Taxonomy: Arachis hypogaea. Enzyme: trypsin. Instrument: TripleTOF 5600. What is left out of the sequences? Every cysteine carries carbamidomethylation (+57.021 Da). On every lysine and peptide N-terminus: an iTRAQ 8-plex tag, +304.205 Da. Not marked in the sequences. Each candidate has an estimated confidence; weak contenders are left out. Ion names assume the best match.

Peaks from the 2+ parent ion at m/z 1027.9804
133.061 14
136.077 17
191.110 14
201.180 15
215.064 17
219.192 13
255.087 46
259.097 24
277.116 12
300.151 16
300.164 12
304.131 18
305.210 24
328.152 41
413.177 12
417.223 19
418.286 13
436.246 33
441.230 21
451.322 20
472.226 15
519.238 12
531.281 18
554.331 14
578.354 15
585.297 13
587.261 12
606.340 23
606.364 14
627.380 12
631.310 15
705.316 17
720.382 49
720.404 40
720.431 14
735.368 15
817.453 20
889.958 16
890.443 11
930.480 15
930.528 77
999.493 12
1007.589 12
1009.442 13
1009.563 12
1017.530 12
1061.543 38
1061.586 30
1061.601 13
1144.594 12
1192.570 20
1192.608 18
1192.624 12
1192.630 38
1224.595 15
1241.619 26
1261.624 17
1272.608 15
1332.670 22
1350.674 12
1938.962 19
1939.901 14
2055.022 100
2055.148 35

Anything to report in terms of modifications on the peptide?
No, none to report.

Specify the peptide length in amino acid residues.
17 residues long.

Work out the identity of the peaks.
133.061 y1
277.116 y3
519.238 y5
705.316 y7
436.246 b1
606.364 b3
720.404 b4
817.453 b5
930.528 b6
1061.586 b7
1192.624 b8
1350.674 b10
1261.624 b9-18
1332.670 b10-18
578.354 a3

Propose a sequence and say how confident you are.
MGINPIMMSAGELESGN
Match probability: 0.99
Alternatives: none found

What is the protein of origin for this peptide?
Ribulose bisphosphate carboxylase/oxygenase activase, chloroplastic (Fragments) (RCA, P85086), residues 58 to 74; it is shared, with other genes numbering 5.

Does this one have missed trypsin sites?
None present.